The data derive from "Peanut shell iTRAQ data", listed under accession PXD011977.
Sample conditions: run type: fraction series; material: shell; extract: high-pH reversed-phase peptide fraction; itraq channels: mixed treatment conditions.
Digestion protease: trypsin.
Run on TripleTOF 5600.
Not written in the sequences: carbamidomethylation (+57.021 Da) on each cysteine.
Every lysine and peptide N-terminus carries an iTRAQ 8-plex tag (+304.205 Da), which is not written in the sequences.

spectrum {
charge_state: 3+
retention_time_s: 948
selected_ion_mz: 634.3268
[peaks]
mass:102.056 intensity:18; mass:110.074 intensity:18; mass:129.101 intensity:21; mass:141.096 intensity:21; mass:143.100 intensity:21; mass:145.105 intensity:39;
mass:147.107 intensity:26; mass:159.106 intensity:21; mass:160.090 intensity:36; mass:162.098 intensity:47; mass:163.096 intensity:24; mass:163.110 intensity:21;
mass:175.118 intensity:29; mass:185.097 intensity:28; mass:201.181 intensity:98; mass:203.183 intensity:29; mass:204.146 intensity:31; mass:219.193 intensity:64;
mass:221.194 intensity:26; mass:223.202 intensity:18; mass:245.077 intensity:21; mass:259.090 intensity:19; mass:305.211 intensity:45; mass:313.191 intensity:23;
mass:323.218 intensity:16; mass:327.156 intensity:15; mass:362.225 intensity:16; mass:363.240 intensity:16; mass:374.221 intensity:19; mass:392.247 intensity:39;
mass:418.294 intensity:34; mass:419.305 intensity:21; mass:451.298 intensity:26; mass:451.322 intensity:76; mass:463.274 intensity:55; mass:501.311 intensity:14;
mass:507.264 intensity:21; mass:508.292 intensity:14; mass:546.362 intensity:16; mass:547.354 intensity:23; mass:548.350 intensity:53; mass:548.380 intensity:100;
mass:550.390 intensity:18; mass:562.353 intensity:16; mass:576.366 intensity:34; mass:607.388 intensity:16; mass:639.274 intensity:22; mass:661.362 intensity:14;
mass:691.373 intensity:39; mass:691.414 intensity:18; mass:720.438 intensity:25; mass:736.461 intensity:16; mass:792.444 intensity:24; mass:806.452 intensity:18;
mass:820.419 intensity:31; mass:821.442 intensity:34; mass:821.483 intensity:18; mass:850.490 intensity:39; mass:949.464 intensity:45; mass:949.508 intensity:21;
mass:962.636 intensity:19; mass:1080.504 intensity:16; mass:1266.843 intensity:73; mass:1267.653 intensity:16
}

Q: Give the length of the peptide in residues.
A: Residue count: 12.

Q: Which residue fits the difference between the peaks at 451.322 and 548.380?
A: They sit 97.058 apart, and that matches proline (P) (residue mass 97.053).

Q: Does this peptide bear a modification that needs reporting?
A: Modifications to report: none.

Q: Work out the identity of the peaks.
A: 451.32 y1, 548.38 y2, 821.48 y5, 392.25 b1, 463.27 b2, 576.37 b3, 820.42 b5, 949.46 b6, 1080.50 b7, 792.44 a5, 102.06 immonium E, 305.21 tag ion

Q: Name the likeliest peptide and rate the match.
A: SALDEEMSADPK
Estimated confidence: almost certain, 99%

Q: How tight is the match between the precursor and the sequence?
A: Against the calculated m/z of 634.3309, the error is -6.5 ppm.

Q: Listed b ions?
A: b1, b2, b3, b5, b6 and b7.

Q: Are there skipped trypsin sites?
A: Missed cleavages: none.